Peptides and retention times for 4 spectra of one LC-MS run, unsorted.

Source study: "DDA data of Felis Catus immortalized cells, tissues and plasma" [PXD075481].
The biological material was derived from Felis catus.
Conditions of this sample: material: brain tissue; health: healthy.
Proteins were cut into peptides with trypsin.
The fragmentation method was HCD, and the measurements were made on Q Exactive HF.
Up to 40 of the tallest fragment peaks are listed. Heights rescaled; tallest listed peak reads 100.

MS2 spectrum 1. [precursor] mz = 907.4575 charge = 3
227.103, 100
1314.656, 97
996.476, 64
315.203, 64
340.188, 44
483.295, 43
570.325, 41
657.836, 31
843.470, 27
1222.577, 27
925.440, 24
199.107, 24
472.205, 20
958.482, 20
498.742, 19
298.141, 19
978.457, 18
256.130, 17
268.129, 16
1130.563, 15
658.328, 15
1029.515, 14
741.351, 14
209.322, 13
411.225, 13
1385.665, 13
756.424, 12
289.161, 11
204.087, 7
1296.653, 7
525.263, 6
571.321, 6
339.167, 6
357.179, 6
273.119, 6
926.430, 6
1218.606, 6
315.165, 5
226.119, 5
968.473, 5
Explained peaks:
| m/z | ion |
|---|---|
| 199.107 | internal PT |
| 227.103 | internal PE |
| 256.130 | b3 |
| 273.119 | internal SGQ |
| 298.141 | internal APE |
| 315.203 | y3 |
| 340.188 | internal PEL |
| 357.179 | internal APST |
| 411.225 | internal APEL |
| 472.205 | internal PSTAD |
| 483.295 | y5 |
| 525.263 | b6 |
| 570.325 | y6 |
| 657.836 | y14++ |
| 756.424 | y8 |
| 843.470 | y9 |
| 925.440 | b11 |
| 958.482 | y10 |
| 978.457 | b12-H2O |
| 996.476 | b12 |
| 1029.515 | y11 |
| 1130.563 | y12 |
| 1222.577 | b14 |
| 1296.653 | y14-H2O |
| 1314.656 | y14 |
| 1385.665 | y15 |
Likeliest peptide: SPAPTAGASGQAPELAPSTADSSVSPAPAK (confident)
RT: 92.6 min

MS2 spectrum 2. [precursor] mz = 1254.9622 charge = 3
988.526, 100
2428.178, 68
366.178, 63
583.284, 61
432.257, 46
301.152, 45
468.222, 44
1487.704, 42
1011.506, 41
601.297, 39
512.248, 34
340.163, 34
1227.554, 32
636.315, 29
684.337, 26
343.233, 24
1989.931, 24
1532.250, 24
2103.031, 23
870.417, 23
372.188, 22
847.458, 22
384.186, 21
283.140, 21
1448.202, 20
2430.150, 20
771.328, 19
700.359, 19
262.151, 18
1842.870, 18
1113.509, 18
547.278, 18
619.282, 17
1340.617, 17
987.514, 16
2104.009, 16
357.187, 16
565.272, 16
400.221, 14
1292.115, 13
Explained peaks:
| m/z | ion |
|---|---|
| 262.151 | y2 |
| 283.140 | b4-H2O |
| 301.152 | b4 |
| 340.163 | internal PNQ |
| 372.188 | internal AATQ |
| 384.186 | b5-H2O |
| 432.257 | y4 |
| 512.248 | b6-H2O |
| 547.278 | y5 |
| 565.272 | internal PNQQP |
| 583.284 | b7-H2O |
| 601.297 | b7 |
| 684.337 | y6 |
| 700.359 | b8 |
| 870.417 | y7 |
| 1113.509 | y9 |
| 1227.554 | y10 |
| 1340.617 | y11 |
| 1448.202 | y24++ |
| 1487.704 | y12 |
| 1532.250 | y26++ |
| 1842.870 | y15 |
| 1989.931 | y16 |
| 2103.031 | y17 |
| 2428.178 | y20 |
Likeliest peptide: SAAATQAVPAPNQQPEVLFNQIFINNEWHDAVSR (confident)
RT: 203.4 min

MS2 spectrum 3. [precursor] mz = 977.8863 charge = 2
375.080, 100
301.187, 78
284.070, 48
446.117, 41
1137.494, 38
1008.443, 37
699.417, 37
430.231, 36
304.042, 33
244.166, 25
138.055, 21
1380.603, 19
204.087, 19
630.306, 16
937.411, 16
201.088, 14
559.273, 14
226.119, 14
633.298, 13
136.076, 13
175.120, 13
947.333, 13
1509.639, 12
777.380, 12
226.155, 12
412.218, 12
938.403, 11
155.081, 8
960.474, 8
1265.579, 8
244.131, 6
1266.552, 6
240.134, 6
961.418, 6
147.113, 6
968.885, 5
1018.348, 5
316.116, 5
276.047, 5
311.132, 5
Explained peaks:
| m/z | ion |
|---|---|
| 147.113 | y1 |
| 155.081 | internal GP |
| 201.088 | internal AE |
| 226.155 | y2-H2O |
| 244.131 | internal DK |
| 244.166 | y2 |
| 276.047 | a2 |
| 301.187 | y3 |
| 304.042 | b2 |
| 316.116 | internal AED |
| 375.080 | b3 |
| 412.218 | y4-H2O |
| 430.231 | y4 |
| 446.117 | b4 |
| 559.273 | y5 |
| 630.306 | y6 |
| 633.298 | y11++ |
| 777.380 | y7 |
| 937.411 | y8 |
| 947.333 | b8 |
| 968.885 | parent-H2O++ |
| 1008.443 | y9 |
| 1137.494 | y10 |
| 1265.579 | y11 |
| 1380.603 | y12 |
| 1509.639 | y13 |
Likeliest peptide: C(pyrocam)C(cam)AAEDKEAC(cam)FAEEGPK (probable)
RT: 129.8 min

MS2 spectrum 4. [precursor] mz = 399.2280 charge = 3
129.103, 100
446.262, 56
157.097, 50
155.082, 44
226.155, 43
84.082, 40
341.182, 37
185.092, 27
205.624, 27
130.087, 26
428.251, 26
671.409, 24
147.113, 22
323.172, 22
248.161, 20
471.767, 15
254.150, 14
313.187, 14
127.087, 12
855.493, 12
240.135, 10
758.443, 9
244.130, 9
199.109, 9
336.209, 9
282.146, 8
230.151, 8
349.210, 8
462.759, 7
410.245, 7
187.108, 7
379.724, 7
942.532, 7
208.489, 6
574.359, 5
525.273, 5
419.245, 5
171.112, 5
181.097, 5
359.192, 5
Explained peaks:
| m/z | ion |
|---|---|
| 84.082 | immonium K-NH3 |
| 127.087 | a2 |
| 129.103 | y1-H2O |
| 130.087 | y1-NH3 |
| 147.113 | y1 |
| 155.082 | b2 |
| 157.097 | internal GV |
| 171.112 | internal PT-CO |
| 181.097 | internal PT-H2O |
| 185.092 | internal SP |
| 187.108 | internal VS |
| 199.109 | internal PT |
| 226.155 | a3 |
| 230.151 | y2-H2O |
| 244.130 | internal GVS |
| 248.161 | y2 |
| 254.150 | b3 |
| 282.146 | internal PSP |
| 313.187 | a4 |
| 323.172 | b4-H2O |
| 336.209 | y6++ |
| 341.182 | b4 |
| 349.210 | y3 |
| 379.724 | y7++ |
| 419.245 | y8-H2O++ |
| 428.251 | y8++ |
| 446.262 | y4 |
| 462.759 | y9-H2O++ |
| 471.767 | y9++ |
| 525.273 | b6 |
| 574.359 | y5 |
| 671.409 | y6 |
| 758.443 | y7 |
| 855.493 | y8 |
| 942.532 | y9 |
Likeliest peptide: PGVSPSPKPTTK (confident)
RT: 9.5 min